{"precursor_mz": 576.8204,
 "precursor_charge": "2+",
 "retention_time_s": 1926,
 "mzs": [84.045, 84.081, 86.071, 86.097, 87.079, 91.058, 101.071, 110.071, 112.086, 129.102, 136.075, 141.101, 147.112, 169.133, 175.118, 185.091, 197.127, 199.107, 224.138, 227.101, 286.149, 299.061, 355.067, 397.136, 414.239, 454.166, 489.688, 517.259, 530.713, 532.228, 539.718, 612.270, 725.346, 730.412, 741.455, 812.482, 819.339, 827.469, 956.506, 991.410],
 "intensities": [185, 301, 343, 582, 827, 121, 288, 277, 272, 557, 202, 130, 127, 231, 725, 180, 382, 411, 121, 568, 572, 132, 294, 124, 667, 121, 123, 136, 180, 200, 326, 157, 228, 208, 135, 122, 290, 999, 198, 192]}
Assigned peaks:
y1 175.12
y7 730.41
y8 827.47
y8(2+) 414.24
y9 956.51
b2 197.13
a2 169.13
immonium E-18 84.05
immonium Q 101.07
immonium R-17 112.09
Ranking: {"VPEPSAVQVAR": "probable, 90%"}
Modifications: none
Molecular formula: C50H85N15O16
Monoisotopic mass: 1151.6299 Da
Error: -3.1 ppm
Bond coverage: 4 of 10
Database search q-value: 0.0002
Order not shown by the fragments: V1-P2, S5-A10

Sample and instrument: In terms of species, the sample is from Nitrospira moscoviensis. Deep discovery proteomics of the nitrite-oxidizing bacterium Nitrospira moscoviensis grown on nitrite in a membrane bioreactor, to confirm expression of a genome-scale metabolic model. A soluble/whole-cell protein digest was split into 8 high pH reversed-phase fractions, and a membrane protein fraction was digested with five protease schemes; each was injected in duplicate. Recorded for this sample: run type: fraction series; strain: M-1; genome: NZ_CP011801.1; material: cells; medium: NOB mineral salts medium with nitrite; setting: membrane bioreactor, steady state; extract: soluble protein fraction, high pH reversed-phase fractionated; fraction: high pH fraction 3. The protease here was trypsin. Tandem mass spectra were obtained on Q Exactive.